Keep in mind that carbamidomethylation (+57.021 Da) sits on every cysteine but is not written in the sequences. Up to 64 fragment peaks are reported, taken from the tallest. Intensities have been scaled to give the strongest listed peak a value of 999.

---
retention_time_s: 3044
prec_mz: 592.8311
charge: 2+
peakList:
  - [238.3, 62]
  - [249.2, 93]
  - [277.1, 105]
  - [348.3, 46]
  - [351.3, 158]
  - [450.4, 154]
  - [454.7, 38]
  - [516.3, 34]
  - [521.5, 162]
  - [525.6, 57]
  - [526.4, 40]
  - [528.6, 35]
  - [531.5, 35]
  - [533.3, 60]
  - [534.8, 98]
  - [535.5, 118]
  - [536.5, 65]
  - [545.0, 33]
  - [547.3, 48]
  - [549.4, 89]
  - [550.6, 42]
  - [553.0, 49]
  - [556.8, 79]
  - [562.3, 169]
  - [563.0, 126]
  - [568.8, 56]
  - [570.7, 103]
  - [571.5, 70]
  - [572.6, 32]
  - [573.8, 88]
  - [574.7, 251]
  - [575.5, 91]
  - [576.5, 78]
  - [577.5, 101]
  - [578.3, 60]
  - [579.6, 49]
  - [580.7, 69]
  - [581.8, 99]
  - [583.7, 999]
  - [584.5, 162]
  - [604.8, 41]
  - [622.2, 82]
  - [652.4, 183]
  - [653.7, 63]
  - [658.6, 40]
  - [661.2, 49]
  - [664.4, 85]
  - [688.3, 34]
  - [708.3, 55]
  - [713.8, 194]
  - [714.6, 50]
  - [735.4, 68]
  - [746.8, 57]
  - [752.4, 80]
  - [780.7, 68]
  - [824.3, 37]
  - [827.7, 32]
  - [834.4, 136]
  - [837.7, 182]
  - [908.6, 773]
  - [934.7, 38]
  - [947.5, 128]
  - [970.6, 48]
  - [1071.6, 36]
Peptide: IYAGQMAVLGR(+6) 99%
Modifications: a heavy SILAC label on R11 | Chemical formula: C46[13C]6H87N15O14S | Theoretical neutral mass: 1183.6479 Da | Mass error: -0.2 ppm | Bonds covered: 8 of 10 | Protein: NADPH-dependent 3-demethoxyubiquinone 3-hydroxylase, mitochondrial (Coq7, P97478) | Residues: 66-76 | Species: Mus musculus | Measured neutral mass: 1183.648 Da
Fragment ions: y(2) at 238.3, a(2) at 249.2, b(2) at 277.1, b(3) at 348.3, y(3) at 351.3, y(4) at 450.4, b(5)-NH3 at 516.3, y(5) at 521.5, b(5) at 533.3, precursor-H2O++ at 583.7, y(6) at 652.4, b(6) at 664.4, b(7) at 735.4, b(8) at 834.4, y(8) at 837.7, y(9) at 908.6, b(9) at 947.5, y(10) at 1071.6

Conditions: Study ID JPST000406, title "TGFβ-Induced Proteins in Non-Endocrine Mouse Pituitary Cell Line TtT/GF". organism=Mus musculus. Experimental condition: strain: TtT/GF; material: cultured cells; silac mix: vehicle (light) and SB431542 TGFβ receptor I inhibitor (heavy); fraction: fraction 15. Proteins were proteolysed with trypsin. Spectrometer: LTQ Orbitrap. Fragment m/z values are accurate only to about 0.5.